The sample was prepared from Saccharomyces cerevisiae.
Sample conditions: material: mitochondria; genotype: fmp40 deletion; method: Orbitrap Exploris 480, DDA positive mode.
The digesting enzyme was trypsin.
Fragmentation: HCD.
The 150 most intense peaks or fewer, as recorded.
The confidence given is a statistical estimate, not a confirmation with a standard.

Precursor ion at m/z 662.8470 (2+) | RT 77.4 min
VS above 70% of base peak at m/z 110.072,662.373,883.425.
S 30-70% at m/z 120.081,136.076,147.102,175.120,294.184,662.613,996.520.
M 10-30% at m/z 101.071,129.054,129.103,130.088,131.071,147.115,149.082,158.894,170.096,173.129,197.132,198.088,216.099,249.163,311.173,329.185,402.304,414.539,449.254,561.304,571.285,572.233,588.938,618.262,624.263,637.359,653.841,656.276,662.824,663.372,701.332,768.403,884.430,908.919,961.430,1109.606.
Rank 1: QSLIDMETLFK - almost certain
Mods: none
Formula: C59H97N13O19S
Monoisotopic mass: 1323.6744 Da
Precursor mass error: +3.8 ppm
Backbone bonds with an ion: 7 of 10
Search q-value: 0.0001
Protein: Iron-sulfur clusters transporter ATM1, mitochondrial (ATM1, P40416)
Position in protein: 401-411
Taxon: Saccharomyces cerevisiae
Measured neutral mass: 1323.679 Da
Order not shown by the fragments: Q1-S2, E7-L9
Fragment assignments:
a1: 101.071
Imm-F: 120.081
y1-H2O: 129.103
y1-NH3: 130.088
y1: 147.115
b2-H2O: 198.088
b2: 216.099
y2: 294.184
b3-H2O: 311.173
b3: 329.185
y5: 637.359
parent-H2O 2+: 653.841
y6: 768.403
y7: 883.425
y7 13C: 884.430
y8: 996.520
y9: 1109.606